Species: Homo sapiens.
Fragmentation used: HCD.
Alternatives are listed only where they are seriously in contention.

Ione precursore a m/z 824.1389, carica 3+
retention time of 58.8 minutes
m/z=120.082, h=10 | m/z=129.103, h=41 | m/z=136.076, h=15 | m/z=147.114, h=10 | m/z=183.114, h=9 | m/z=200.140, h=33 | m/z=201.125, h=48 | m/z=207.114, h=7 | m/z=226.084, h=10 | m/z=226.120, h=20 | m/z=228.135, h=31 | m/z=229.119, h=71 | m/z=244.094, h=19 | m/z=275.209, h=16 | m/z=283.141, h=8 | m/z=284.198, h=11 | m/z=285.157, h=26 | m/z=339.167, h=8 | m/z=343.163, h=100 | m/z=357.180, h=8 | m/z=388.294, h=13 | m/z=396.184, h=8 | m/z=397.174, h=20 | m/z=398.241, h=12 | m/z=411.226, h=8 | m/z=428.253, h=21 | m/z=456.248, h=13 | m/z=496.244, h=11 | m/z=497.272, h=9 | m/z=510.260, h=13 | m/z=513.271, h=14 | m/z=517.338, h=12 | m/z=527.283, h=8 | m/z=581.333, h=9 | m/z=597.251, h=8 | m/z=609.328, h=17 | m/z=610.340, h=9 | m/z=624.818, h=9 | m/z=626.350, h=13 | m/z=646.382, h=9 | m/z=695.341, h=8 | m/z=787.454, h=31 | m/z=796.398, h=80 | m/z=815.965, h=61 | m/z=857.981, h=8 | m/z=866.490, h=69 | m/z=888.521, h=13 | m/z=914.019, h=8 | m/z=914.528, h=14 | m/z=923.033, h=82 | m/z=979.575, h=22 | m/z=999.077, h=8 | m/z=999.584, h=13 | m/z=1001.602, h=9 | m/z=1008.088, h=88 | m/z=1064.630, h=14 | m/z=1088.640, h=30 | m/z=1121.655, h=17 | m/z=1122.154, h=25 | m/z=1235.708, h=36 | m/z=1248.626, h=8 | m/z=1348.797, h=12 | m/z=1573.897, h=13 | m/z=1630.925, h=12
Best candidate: VENLGILTGPQLFSLNKEELKK
Probability correct: 99%
Chemical formula: C112H188N28O34
Calculated mass: 2469.3843 Da
Explained intensity: 84%
Bond coverage: 18 of 21
Neutral mass: 2469.395 Da
Labelled peaks:
m/z=120.082, h=10, ion=imm(F) | m/z=129.103, h=41, ion=y1-H2O | m/z=136.076, h=15, ion=? | m/z=147.114, h=10, ion=y1 | m/z=183.114, h=9, ion=? | m/z=200.140, h=33, ion=internal NL-CO | m/z=201.125, h=48, ion=a2 | m/z=207.114, h=7, ion=? | m/z=226.084, h=10, ion=internal EN-H2O | m/z=226.120, h=20, ion=internal PQ | m/z=228.135, h=31, ion=internal NL | m/z=229.119, h=71, ion=b2 | m/z=244.094, h=19, ion=internal EN | m/z=275.209, h=16, ion=y2 | m/z=283.141, h=8, ion=internal GPQ | m/z=284.198, h=11, ion=internal LGI | m/z=285.157, h=26, ion=internal NLG | m/z=339.167, h=8, ion=internal ENL-H2O | m/z=343.163, h=100, ion=b3 | m/z=357.180, h=8, ion=internal ENL | m/z=388.294, h=13, ion=y3 | m/z=396.184, h=8, ion=? | m/z=397.174, h=20, ion=? | m/z=398.241, h=12, ion=internal NLGI | m/z=411.226, h=8, ion=? | m/z=428.253, h=21, ion=a4 | m/z=456.248, h=13, ion=b4 | m/z=496.244, h=11, ion=b5-NH3 | m/z=497.272, h=9, ion=? | m/z=510.260, h=13, ion=? | m/z=513.271, h=14, ion=b5 | m/z=517.338, h=12, ion=y4 | m/z=527.283, h=8, ion=? | m/z=581.333, h=9, ion=? | m/z=597.251, h=8, ion=? | m/z=609.328, h=17, ion=b6-NH3 | m/z=610.340, h=9, ion=? | m/z=624.818, h=9, ion=? | m/z=626.350, h=13, ion=b6 | m/z=646.382, h=9, ion=y5 | m/z=695.341, h=8, ion=? | m/z=787.454, h=31, ion=y13++ | m/z=796.398, h=80, ion=? | m/z=815.965, h=61, ion=y14++ | m/z=857.981, h=8, ion=y15-NH3++ | m/z=866.490, h=69, ion=y15++ | m/z=888.521, h=13, ion=y7 | m/z=914.019, h=8, ion=y16-H2O++ | m/z=914.528, h=14, ion=y16-NH3++ | m/z=923.033, h=82, ion=y16++ | m/z=979.575, h=22, ion=y17++ | m/z=999.077, h=8, ion=y18-H2O++ | m/z=999.584, h=13, ion=y18-H2O++ M+1 | m/z=1001.602, h=9, ion=y8 | m/z=1008.088, h=88, ion=y18++ | m/z=1064.630, h=14, ion=y19++ | m/z=1088.640, h=30, ion=y9 | m/z=1121.655, h=17, ion=y20++ | m/z=1122.154, h=25, ion=y20++ M+1 | m/z=1235.708, h=36, ion=b12 | m/z=1248.626, h=8, ion=? | m/z=1348.797, h=12, ion=y11 | m/z=1573.897, h=13, ion=y13 | m/z=1630.925, h=12, ion=y14